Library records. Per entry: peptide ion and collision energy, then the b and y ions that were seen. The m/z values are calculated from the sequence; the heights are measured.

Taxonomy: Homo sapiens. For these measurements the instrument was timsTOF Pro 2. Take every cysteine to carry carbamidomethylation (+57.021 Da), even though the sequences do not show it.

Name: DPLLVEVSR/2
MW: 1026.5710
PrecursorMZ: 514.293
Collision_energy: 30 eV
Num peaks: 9
213.087 549 b2
326.171 544 b3
361.219 277 y3
439.255 455 b4
490.262 555 y4
538.324 63 b5
589.330 999 y5
702.414 622 y6
815.499 549 y7

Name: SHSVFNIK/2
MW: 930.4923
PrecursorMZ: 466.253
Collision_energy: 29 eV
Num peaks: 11
225.098 699 b2
260.197 183 y2
312.130 366 b3
374.240 375 y3
411.199 83 b4
521.308 400 y4
558.267 375 b5
620.377 708 y5
672.310 541 b6
707.409 999 y6
844.468 208 y7

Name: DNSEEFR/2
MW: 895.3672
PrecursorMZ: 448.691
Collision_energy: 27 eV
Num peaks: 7
230.077 51 b2
317.109 149 b3
322.187 559 y2
451.230 456 y3
580.273 543 y4
667.305 999 y5
781.348 215 y6

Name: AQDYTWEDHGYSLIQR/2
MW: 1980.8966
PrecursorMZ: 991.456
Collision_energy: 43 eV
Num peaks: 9
315.130 512 b3
416.262 707 y3
579.241 317 b5
616.378 950 y5
836.462 560 y7
1088.548 999 y9
1217.591 244 y10
1403.670 609 y11
1504.718 244 y12

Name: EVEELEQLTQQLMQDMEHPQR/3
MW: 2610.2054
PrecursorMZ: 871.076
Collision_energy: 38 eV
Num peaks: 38
229.118 255 b2
269.148 65 y4++
303.178 41 y2
333.670 78 y5++
358.161 333 b3
399.190 89 y6++
400.230 608 y3
456.703 120 y7++
487.203 528 b4
520.733 83 y8++
537.289 369 y4
586.253 246 y9++
600.288 268 b5
642.795 101 y10++
666.332 65 y5
706.824 194 y11++
729.330 333 b6
770.853 296 y12++
797.372 89 y6
821.377 681 y13++
857.389 145 b7
877.919 659 y14++
912.399 87 y7
941.949 700 y15++
970.473 151 b8
1006.470 999 y16++
1040.458 84 y8
1063.012 391 y17++
1071.521 68 b9
1106.498 61 b18++
1127.533 268 y18++
1171.498 166 y9
1192.054 404 y19++
1199.579 36 b10
1241.589 67 y20++
1284.582 90 y10
1327.638 15 b11
1412.641 59 y11

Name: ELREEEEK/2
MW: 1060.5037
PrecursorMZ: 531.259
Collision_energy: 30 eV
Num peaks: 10
276.155 166 y2
399.235 173 b3
405.198 100 y3
528.278 226 b4
657.320 393 b5
663.283 366 y5
786.363 999 b6
819.384 460 y6
915.405 340 b7
932.468 146 y7

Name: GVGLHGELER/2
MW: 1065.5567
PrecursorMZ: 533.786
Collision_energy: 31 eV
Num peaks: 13
214.119 561 b3
304.162 230 y2
327.203 174 b4
417.246 326 y3
464.262 180 b5
521.283 73 b6
546.288 67 y4
603.310 999 y5
740.369 494 y6
763.410 247 b8
853.453 67 y7
892.452 219 b9
910.474 724 y8

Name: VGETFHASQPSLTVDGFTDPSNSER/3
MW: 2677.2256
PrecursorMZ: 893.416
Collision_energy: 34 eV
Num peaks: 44
304.162 583 y2
345.164 677 y6++
387.187 260 b4
391.194 406 y3
402.678 510 y7++
453.202 302 y8++
479.225 552 b9++
505.237 125 y4
526.736 697 y9++
534.256 406 b5
555.247 999 y10++
571.267 614 b11++
592.269 437 y5
612.760 718 y11++
627.809 708 b12++
662.294 812 y12++
671.315 500 b6
678.333 968 b13++
689.321 770 y6
712.818 541 y13++
727.867 552 b14++
742.352 114 b7
769.360 354 y14++
785.381 635 b15++
804.348 666 y7
812.876 114 y15++
813.892 489 b16++
829.384 270 b8
861.402 239 y16++
887.426 489 b17++
905.396 541 y8
937.950 583 b18++
957.442 260 b9
995.463 489 b19++
1052.464 135 y9
1054.495 395 b10
1072.996 114 y20++
1109.486 395 y10
1144.527 260 b22++
1188.043 270 b23++
1224.513 250 y11
1254.611 114 b12
1323.581 416 y12
1355.659 510 b13

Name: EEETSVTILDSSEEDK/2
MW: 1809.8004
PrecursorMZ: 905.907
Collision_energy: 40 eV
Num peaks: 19
259.092 362 b2
388.135 854 b3
391.182 565 y3
489.183 840 b4
520.225 348 y4
576.215 362 b5
607.257 608 y5
675.283 695 b6
694.289 767 y6
776.331 362 b7
809.316 622 y7
889.415 391 b8
922.400 941 y8
1002.499 145 b9
1035.484 767 y9
1117.526 449 b10
1136.532 999 y10
1235.600 507 y11
1552.722 304 y14

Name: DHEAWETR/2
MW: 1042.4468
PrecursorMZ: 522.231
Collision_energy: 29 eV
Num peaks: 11
253.093 999 b2
276.167 652 y2
382.136 488 b3
405.209 306 y3
453.173 341 b4
591.289 464 y4
639.252 71 b5
662.326 652 y5
768.295 159 b6
791.368 494 y6
869.342 276 b7

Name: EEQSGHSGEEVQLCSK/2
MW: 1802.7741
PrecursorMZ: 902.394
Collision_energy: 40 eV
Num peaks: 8
387.151 999 b3
507.260 766 y4
635.318 866 y5
668.263 216 b6
734.387 400 y6
755.295 383 b7
863.429 183 y7
1136.525 350 y10

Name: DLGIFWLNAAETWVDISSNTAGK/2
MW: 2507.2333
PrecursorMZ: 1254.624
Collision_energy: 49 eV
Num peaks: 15
286.140 723 b3
399.224 482 b4
490.262 190 y5
546.292 431 b5
577.294 362 y6
664.326 551 y7
732.372 517 b6
777.410 431 y8
845.456 396 b7
892.437 172 y9
991.505 810 y10
1030.536 999 b9
1101.573 396 b10
1177.585 172 y11
1278.632 172 y12

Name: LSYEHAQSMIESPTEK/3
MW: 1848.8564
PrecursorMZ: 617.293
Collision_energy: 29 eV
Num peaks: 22
351.166 318 b6++
377.203 401 y3
458.712 356 b8++
467.731 420 y8++
474.256 267 y4
524.232 312 b9++
561.288 286 y5
610.795 318 y11++
630.288 420 b5
645.295 70 b11++
679.324 76 y12++
690.330 535 y6
701.325 178 b6
743.846 286 y13++
803.415 439 y7
825.377 433 y14++
829.384 70 b7
868.893 999 y15++
916.416 153 b8
934.455 70 y8
1021.487 299 y9
1047.456 146 b9

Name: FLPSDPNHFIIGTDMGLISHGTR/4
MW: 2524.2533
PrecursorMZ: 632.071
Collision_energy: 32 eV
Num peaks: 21
235.627 999 y4++
261.160 289 b2
279.143 324 y5++
333.188 338 y3
335.685 269 y6++
392.227 462 y7++
420.738 214 y8++
454.717 365 b8++
470.247 503 y4
557.279 317 y5
594.296 241 y11++
622.806 344 y12++
670.363 152 y6
679.348 386 y13++
783.447 83 y7
840.469 317 y8
877.954 276 y16++
908.426 296 b8
971.509 145 y9
1041.015 69 y19++
1086.536 214 y10